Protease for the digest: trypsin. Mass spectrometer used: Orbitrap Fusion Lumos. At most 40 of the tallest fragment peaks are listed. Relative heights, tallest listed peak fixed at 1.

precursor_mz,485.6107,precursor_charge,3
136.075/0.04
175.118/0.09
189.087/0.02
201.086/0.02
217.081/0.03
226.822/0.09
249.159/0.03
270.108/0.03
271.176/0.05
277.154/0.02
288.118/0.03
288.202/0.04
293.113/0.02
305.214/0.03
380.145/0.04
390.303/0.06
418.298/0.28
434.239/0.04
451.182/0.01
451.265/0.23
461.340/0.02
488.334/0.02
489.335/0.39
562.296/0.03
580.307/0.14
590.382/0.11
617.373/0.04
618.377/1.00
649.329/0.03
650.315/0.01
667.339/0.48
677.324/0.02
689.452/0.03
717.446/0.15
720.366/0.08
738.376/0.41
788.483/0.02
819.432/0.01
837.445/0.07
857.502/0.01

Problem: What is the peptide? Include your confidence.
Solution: (tmtpro)-LAEVASEYLR [99%]

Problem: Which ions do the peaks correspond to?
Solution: {"618.377": "b3", "667.339": "y5", "738.376": "y6", "489.335": "b2", "418.298": "b1", "451.265": "y3", "717.446": "b4", "580.307": "y4", "590.382": "a3", "175.118": "y1", "720.366": "y6-18", "837.445": "y7", "390.303": "a1", "271.176": "y2-17", "434.239": "y3-17", "136.075": "imm. Y", "380.145": "int. SEY", "288.202": "y2", "217.081": "int. SE", "249.159": "int. YL-28", "305.214": "intact tag", "270.108": "int. ASE-18", "689.452": "a4", "649.329": "y5-18", "562.296": "y4-18", "288.118": "int. ASE", "461.340": "a2", "189.087": "int. SE-28", "293.113": "int. EY", "788.483": "b5", "201.086": "int. AE", "277.154": "int. YL", "451.182": "int. ASEY", "650.315": "y5-17", "819.432": "y7-18", "857.502": "b6-18"}